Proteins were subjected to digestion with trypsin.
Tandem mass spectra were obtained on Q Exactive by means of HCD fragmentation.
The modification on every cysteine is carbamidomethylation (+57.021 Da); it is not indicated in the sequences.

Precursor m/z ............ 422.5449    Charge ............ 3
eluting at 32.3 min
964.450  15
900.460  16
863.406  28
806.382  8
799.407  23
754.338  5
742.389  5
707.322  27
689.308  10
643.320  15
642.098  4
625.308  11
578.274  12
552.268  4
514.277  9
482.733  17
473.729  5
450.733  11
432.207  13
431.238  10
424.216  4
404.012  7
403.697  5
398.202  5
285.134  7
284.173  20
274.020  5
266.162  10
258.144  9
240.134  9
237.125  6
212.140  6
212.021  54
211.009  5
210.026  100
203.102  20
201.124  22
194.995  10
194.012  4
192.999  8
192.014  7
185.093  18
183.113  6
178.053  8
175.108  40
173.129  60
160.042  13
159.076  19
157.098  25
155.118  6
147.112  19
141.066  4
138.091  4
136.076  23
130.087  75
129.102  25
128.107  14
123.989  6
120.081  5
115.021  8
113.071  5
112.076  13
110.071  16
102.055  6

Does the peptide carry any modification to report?
Yes. To report: oxidation on M8.

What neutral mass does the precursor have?
1264.613 Da, which is the difference m/z − 1.00728 multiplied by 3.

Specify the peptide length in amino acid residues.
Residues: 11.

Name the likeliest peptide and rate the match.
  TTVTGVEM(+15.99)FHK: 0.99

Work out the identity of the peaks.
147.112 = y1 | 284.173 = y2 | 431.238 = y3 | 578.274 = y4 | 707.322 = y5 | 806.382 = y6 | 403.697 = y6 2+ | 863.406 = y7 | 432.207 = y7 2+ | 964.450 = y8 | 482.733 = y8 2+ | 203.102 = b2 | 129.102 = y1-H2O | 130.087 = y1-NH3 | 266.162 = y2-H2O | 514.277 = y4-CH4SO | 643.320 = y5-CH4SO | 689.308 = y5-H2O | 742.389 = y6-CH4SO | 799.407 = y7-CH4SO | 900.460 = y8-CH4SO | 450.733 = y8-CH4SO 2+ | 473.729 = y8-H2O 2+ | 185.093 = b2-H2O | 175.108 = a2 | 240.134 = internal VTG-H2O | 258.144 = internal VTG | 102.055 = imm. E | 110.071 = imm. H | 120.081 = imm. F

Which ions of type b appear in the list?
b2.

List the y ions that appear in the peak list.
y1, y2, y3, y4, y5, y6, y7 and y8.